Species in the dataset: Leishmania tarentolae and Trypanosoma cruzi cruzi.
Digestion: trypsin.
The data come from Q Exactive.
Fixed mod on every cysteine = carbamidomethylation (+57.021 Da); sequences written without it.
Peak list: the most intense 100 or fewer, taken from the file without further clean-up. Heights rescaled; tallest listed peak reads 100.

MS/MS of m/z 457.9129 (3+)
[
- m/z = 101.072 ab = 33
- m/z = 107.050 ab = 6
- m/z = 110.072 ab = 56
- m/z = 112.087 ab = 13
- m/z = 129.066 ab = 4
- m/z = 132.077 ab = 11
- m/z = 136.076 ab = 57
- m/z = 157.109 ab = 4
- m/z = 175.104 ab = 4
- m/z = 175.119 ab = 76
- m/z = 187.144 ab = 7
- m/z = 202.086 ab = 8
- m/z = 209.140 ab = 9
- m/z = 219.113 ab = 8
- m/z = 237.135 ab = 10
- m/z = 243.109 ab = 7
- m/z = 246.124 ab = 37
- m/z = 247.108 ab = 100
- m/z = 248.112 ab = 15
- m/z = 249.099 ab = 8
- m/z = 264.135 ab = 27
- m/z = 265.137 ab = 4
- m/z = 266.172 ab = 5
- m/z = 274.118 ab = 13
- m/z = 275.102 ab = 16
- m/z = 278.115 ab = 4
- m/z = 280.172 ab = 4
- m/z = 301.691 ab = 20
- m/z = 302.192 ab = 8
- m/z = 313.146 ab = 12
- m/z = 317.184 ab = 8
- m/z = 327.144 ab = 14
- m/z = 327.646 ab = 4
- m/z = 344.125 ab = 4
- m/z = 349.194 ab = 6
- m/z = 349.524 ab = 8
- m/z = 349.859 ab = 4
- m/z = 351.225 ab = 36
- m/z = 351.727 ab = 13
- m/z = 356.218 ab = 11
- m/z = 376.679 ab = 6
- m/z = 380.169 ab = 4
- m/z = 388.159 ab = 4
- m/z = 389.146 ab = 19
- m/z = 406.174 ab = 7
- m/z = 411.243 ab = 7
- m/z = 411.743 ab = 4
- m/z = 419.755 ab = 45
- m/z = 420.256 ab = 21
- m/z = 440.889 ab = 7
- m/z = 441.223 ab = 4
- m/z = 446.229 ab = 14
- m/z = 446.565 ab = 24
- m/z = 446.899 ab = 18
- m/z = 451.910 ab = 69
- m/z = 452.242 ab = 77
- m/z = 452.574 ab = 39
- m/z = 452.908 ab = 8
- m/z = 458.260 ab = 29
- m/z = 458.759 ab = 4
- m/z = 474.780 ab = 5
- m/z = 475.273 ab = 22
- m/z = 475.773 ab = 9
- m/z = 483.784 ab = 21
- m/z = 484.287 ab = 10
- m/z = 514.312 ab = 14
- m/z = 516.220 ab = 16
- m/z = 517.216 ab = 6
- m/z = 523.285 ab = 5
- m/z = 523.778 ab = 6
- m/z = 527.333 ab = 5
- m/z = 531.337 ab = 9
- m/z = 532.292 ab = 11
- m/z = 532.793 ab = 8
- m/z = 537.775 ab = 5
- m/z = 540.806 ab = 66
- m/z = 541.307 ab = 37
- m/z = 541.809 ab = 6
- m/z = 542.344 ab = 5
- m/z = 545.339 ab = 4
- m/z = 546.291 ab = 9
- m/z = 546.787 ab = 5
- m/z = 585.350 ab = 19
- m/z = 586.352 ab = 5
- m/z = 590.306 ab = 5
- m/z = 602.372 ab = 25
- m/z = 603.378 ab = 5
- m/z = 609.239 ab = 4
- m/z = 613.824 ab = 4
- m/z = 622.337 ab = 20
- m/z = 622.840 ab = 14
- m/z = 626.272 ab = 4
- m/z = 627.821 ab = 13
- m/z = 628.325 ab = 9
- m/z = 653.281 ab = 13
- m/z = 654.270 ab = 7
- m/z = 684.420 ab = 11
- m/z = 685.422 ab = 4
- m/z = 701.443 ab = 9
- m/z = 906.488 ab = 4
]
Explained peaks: 175.12 (y_1), 531.34 (y_4), 266.17 (y_4^2+), 602.37 (y_5), 301.69 (y_5^2+), 701.44 (y_6), 351.23 (y_6^2+), 419.76 (y_7^2+), 483.78 (y_8^2+), 540.81 (y_9^2+), 622.34 (y_10^2+), 406.17 (b_3), 157.11 (y_1-H2O), 514.31 (y_4-NH3), 585.35 (y_5-NH3), 684.42 (y_6-NH3), 411.24 (y_7-NH3^2+), 474.78 (y_8-H2O^2+), 475.27 (y_8-NH3^2+), 532.29 (y_9-NH3^2+), 613.82 (y_10-NH3^2+), 274.12 (b_2-H2O), 275.10 (b_2-NH3), 388.16 (b_3-H2O), 389.15 (b_3-NH3), 516.22 (b_4-H2O), 653.28 (b_5-H2O), 654.27 (b_5-NH3), 327.14 (b_5-H2O^2+), 376.68 (b_6-H2O^2+), 590.31 (b_10-H2O^2+), 101.07 (a_1), 264.14 (a_2), 451.91 (precursor-H2O^3+), 452.24 (precursor-NH3^3+), 209.14 (internal HV-CO), 237.14 (internal HV), 243.11 (internal NQ), 278.12 (internal YN), 380.17 (internal NQH), 110.07 (Imm-H), 112.09 (Imm-R-NH3), 136.08 (Imm-Y), 265.14 (a_2 iso1), 302.19 (y_5^2+ iso1), 327.65 (b_5-H2O^2+ iso1), 351.73 (y_6^2+ iso1), 411.74 (y_7-NH3^2+ iso1), 420.26 (y_7^2+ iso1), 452.57 (precursor-NH3^3+ iso1), 452.91 (precursor-NH3^3+ iso2), 475.77 (y_8-NH3^2+ iso1), 484.29 (y_8^2+ iso1), 532.79 (y_9-NH3^2+ iso1), 541.31 (y_9^2+ iso1), 541.81 (y_9^2+ iso2), 586.35 (y_5-NH3 iso1), 603.38 (y_5 iso1), 622.84 (y_10^2+ iso1), 685.42 (y_6-NH3 iso1)
First choice: QYNQHVASLRR
Assignment confidence: 99%
Modifications: none; Share of listed intensity explained: 71%; Bonds covered: 8 of 10